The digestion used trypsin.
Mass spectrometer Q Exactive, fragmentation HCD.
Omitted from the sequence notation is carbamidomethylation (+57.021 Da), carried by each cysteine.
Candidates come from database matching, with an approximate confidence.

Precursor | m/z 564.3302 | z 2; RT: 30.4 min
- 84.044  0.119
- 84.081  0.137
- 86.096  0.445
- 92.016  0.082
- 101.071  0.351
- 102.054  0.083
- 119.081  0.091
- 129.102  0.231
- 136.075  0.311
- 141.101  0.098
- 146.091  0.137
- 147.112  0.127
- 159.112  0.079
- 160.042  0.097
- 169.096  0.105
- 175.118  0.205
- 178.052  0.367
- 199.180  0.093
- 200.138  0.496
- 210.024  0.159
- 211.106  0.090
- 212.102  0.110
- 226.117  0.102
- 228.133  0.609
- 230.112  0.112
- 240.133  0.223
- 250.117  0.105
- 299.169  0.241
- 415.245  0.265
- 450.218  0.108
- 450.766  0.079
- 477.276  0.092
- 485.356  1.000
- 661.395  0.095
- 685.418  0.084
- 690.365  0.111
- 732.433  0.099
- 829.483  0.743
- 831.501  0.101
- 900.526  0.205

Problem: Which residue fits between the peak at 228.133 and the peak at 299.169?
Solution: The residue matching the gap of 71.036 is alanine (A), residue mass 71.037.

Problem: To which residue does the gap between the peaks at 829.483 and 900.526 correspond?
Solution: Subtraction gives 71.043, which matches the residue mass of alanine (A) (71.037).

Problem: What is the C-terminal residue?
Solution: Arginine, i.e. R.

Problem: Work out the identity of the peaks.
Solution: 84.081 = imm. K-17 | 86.096 = imm. L/I | 141.101 = int(AP-28) | 169.096 = int(AP) | 175.118 = y1 | 200.138 = a2 | 211.106 = b2-17 | 228.133 = b2 | 240.133 = int(APA) | 299.169 = b3 | 415.245 = y8(2+) | 450.766 = y9(2+) | 477.276 = y4 | 661.395 = y6 | 732.433 = y7 | 829.483 = y8 | 900.526 = y9

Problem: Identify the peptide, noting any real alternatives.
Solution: NLAPAAISSKR - 90%

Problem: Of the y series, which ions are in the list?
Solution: y1, y4, y6, y7, y8 and y9.

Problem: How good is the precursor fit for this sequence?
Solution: Error in ppm: 0.0 (calculated m/z 564.3302).